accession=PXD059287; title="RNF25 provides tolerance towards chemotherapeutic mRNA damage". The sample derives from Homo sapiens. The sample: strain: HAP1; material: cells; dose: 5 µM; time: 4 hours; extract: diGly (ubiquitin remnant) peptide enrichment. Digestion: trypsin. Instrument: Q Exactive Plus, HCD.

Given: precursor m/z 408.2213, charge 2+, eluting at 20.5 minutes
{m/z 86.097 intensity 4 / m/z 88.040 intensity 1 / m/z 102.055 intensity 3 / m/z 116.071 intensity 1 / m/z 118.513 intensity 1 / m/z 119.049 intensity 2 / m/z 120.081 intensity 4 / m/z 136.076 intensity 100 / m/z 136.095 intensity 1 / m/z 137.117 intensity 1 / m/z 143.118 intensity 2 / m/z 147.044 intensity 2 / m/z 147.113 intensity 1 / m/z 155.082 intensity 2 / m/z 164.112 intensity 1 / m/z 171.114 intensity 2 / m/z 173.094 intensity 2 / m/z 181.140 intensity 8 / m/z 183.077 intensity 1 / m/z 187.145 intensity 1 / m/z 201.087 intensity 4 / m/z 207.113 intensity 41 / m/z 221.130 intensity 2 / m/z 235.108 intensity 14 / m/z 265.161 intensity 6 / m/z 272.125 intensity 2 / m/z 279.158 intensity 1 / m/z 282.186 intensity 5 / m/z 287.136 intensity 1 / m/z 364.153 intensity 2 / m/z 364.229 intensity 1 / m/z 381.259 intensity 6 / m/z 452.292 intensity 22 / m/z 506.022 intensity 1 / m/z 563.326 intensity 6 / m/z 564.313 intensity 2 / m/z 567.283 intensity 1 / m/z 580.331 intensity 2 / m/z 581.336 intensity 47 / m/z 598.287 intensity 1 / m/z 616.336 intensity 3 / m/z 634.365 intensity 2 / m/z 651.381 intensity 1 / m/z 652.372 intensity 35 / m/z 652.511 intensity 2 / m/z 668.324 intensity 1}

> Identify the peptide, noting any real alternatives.
1. YAEAVTR(+6.02) (0.99)

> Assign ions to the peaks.
y1 (181.140); y2 (282.186); y3 (381.259); y4 (452.292); y5 (581.336); y6 (652.372); b2 (235.108); b3 (364.153); y1-NH3 (164.112); y2-NH3 (265.161); y3-NH3 (364.229); y5-H2O (563.326); y5-NH3 (564.313); y6-H2O (634.365); a2 (207.113); internal AV-CO (143.118); internal AV (171.114); internal AE-CO (173.094); internal AE-H2O (183.077); internal AE (201.087); internal AEA (272.125); imm(E) (102.055); imm(Y) (136.076)

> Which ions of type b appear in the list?
b2 and b3.

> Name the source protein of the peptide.
Phosphoglycerate kinase 1 (PGK1, P00558), residues 324 to 330.